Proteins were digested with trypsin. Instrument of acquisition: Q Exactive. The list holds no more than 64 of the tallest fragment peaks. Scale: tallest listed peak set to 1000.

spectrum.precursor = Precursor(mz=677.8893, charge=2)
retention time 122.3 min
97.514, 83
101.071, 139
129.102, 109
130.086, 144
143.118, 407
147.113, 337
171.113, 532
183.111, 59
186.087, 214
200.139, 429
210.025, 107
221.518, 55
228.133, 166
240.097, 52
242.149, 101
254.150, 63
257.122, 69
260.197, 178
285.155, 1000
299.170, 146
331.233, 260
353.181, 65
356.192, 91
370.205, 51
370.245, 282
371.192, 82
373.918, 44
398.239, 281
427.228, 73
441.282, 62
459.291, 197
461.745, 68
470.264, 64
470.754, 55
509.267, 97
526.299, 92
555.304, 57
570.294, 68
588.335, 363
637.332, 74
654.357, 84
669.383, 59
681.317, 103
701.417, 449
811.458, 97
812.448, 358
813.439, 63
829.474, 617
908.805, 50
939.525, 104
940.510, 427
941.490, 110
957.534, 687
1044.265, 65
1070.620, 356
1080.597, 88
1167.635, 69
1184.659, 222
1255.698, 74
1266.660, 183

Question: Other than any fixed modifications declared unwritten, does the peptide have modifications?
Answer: No modification to report.

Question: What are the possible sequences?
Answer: VANLQQLEQALK, probability 99%

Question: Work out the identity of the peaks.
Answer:
101.071	Imm-Q
129.102	y1-H2O+
130.086	y1-NH3+
143.118	a2+
147.113	y1+
171.113	b2+
186.087	internal AN
200.139	internal NL-CO
228.133	internal NL
242.149	internal LQ
257.122	internal QQ
260.197	y2+
285.155	b3+
299.170	internal ANL
331.233	y3+
353.181	internal QLE-H2O
356.192	internal NLQ
370.205	internal LQQ
370.245	a4+
371.192	internal QLE
398.239	b4+
427.228	internal ANLQ
441.282	y4-H2O+
459.291	y4+
470.264	y8-H2O++
470.754	y8-NH3++
509.267	b5-NH3+
526.299	b5+
588.335	y5+
637.332	b6-NH3+
654.357	b6+
701.417	y6+
811.458	y7-H2O+
812.448	y7-NH3+
829.474	y7+
939.525	y8-H2O+
940.510	y8-NH3+
957.534	y8+
1070.620	y9+
1167.635	y10-NH3+
1184.659	y10+
1255.698	y11+

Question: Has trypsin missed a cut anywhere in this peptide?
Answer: Zero.